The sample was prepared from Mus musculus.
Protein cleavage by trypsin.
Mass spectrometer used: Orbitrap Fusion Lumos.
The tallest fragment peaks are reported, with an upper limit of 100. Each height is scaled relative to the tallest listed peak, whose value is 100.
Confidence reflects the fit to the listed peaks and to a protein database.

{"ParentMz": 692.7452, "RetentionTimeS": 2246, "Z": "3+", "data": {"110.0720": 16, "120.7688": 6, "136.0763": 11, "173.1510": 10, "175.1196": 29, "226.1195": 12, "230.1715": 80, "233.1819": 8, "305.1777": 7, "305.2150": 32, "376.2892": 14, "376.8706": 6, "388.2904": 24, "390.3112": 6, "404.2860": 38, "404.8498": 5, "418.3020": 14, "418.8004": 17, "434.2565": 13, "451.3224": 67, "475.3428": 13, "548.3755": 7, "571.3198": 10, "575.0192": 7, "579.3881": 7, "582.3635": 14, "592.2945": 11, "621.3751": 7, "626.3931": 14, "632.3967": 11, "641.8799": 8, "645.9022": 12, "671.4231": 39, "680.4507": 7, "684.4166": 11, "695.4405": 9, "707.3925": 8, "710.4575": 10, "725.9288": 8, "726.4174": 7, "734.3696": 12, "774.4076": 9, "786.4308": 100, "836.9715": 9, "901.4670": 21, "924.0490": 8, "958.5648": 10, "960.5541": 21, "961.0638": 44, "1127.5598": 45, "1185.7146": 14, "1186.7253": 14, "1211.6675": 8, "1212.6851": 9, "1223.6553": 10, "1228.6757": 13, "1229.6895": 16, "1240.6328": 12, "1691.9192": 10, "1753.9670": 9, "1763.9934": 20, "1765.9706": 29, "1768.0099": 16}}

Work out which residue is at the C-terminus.
That is arginine (R).

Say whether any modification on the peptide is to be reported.
Reportable modification: yes; a TMTpro tag on the N-terminus, a TMTpro tag on K2 and carbamidomethylation on C7.

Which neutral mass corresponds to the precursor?
It is 2075.214 Da, since (m/z − 1.00728) × 3 gives that value.

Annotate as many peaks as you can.
  175.1196 y1
  305.2150 intact tag
  376.2892 a1
  404.2860 b1
  418.8004 b2^2
  475.3428 b3^2
  579.3881 b5-18^2
  626.3931 y5
  645.9022 b6^2
  725.9288 b7^2
  786.4308 y6
  836.9715 y11^2
  901.4670 y7
  1127.5598 y9
  1240.6328 y10

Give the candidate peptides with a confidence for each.
(tmtpro)-VK(tmtpro)LPEDC(cam)PQLLR
Posterior probability: 99%
Not ruled out: none in contention

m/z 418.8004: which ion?
The m/z 418.8004 peak is b2^2, meaning the first 2 residues (VK), charge 2+.

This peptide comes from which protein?
Plexin-A4 (Plxna4, Q80UG2), residues 694 to 705.

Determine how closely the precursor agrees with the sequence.
We calculate m/z 692.7426, so the error is +3.8 ppm.